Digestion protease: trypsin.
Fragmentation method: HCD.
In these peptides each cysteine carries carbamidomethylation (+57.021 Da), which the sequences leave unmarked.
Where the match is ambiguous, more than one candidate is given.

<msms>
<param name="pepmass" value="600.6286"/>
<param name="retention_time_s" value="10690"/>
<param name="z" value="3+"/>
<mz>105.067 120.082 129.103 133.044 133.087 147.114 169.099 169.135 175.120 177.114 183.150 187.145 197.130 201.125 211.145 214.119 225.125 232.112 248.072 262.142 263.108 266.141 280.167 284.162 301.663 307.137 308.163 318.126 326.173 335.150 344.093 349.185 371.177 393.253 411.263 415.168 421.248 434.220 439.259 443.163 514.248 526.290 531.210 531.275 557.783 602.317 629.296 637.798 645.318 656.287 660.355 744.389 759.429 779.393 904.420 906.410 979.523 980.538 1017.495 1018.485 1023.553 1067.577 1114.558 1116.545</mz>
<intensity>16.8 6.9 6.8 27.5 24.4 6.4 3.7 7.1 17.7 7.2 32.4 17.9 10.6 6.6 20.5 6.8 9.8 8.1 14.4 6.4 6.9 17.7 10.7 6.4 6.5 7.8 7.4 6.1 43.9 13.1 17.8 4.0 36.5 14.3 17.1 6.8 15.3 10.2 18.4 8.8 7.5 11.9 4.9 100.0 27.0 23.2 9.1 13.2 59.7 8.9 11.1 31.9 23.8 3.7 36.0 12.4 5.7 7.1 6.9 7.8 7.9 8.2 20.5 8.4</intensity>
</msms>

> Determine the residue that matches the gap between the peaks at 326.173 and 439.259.
Observed 113.086, residue mass 113.084, matched to leucine or isoleucine (L/I).

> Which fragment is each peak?
175.120	y1 +R
335.150	y2 +C
434.220	y3 +V
531.275	y4 +P
266.141	y4²⁺
645.318	y5 +N
744.389	y6 +V
904.420	y7 +C
1017.495	y8 +L
1114.558	y9 +P
557.783	y9²⁺
637.798	y10²⁺ +C
225.125	b2 +[Gln->pyro-Glu]-QL
326.173	b3 +T
439.259	b4 +L
526.290	b5 +S
318.126	y2-NH3
514.248	y4-NH3
308.163	b3-H2O
421.248	b4-H2O
197.130	a2
411.263	a4
183.150	internal PL-CO
201.125	internal LS
211.145	internal PL
214.119	internal VN
248.072	internal SC
371.177	internal CPL
531.210	internal CPLC
133.044	imm. C(cam)

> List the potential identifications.
1) [Gln->pyro-Glu]-QLTLSCPLCVNPVCR [99%]